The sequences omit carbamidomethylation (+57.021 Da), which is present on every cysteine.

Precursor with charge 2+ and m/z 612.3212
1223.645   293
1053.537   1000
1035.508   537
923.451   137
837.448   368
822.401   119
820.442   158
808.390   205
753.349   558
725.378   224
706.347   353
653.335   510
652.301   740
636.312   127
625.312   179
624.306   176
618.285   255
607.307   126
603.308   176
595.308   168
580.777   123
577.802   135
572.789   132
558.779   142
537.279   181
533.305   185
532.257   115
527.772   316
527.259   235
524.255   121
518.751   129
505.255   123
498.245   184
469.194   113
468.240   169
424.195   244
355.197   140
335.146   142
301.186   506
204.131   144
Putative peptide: AVTDLANHTPGK (99%)
Modified residues: none
Precursor error: -2.2 ppm
Share of listed intensity explained: 47%
Bond coverage: 6 of 11
Protein: T-complex protein 1 subunit beta (LOC113048327, A0A6P6K174)
Precursor neutral mass: 1222.628 Da
Residues the ladder does not order: A1-V2, T3-D4, L5-A6, N7-H8, G11-K12
Ions assigned:
204.131 → y2
301.186 → y3
468.240 → y9-NH3^2
518.751 → y10-NH3^2
527.259 → y10^2
603.308 → precursor-H2O^2
636.312 → y6-NH3
653.335 → y6
706.347 → y7-H2O
820.442 → y8-NH3
822.401 → b8
837.448 → y8
923.451 → b9
1035.508 → y10-H2O
1053.537 → y10

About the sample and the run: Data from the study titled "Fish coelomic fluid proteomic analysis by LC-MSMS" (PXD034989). Peptides were produced with trypsin as the protease. The measurements were made on timsTOF Pro.